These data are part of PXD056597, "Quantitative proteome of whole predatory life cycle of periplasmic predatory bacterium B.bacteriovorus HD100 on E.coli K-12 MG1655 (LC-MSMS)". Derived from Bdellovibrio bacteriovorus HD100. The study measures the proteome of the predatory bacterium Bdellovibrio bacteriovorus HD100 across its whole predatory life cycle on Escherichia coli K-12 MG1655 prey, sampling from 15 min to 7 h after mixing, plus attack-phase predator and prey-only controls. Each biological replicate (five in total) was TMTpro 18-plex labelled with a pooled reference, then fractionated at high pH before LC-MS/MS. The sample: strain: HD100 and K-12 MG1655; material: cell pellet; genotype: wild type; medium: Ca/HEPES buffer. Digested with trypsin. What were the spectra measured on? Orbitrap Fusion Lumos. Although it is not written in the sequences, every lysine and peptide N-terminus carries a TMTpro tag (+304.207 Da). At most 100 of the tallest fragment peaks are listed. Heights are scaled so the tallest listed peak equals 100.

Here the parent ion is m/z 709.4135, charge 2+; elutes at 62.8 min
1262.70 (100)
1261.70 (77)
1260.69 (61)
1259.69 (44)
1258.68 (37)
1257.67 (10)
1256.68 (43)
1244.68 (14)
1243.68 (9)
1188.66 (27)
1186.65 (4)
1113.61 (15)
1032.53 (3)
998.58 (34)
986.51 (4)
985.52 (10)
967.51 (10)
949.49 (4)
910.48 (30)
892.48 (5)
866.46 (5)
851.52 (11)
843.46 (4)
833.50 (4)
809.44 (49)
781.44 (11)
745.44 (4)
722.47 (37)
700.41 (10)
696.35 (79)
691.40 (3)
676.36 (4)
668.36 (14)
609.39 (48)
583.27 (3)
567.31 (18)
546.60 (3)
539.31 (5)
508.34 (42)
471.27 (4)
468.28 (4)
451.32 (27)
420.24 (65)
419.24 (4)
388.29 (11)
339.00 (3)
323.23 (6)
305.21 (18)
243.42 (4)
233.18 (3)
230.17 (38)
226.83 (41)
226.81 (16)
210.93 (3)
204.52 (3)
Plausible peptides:
#1 DFELTGK, confident, 99%
Calculated mass: 1416.8110 Da
Error: +1.0 ppm
Bond coverage: 6 of 6
Protein's organism: Bdellovibrio bacteriovorus
Neutral mass: 1416.812 Da
Order not shown by the fragments: none
Fragment assignments:
305.21  whole tag
420.24  b1
451.32  y1
508.34  y2
539.31  a2
567.31  b2
609.39  y3
668.36  a3
696.35  b3
700.41  precursor-18(2+)
722.47  y4
781.44  a4
809.44  b4
833.50  y5-18
851.52  y5
892.48  b5-18
910.48  b5
949.49  b6-18
967.51  b6
998.58  y6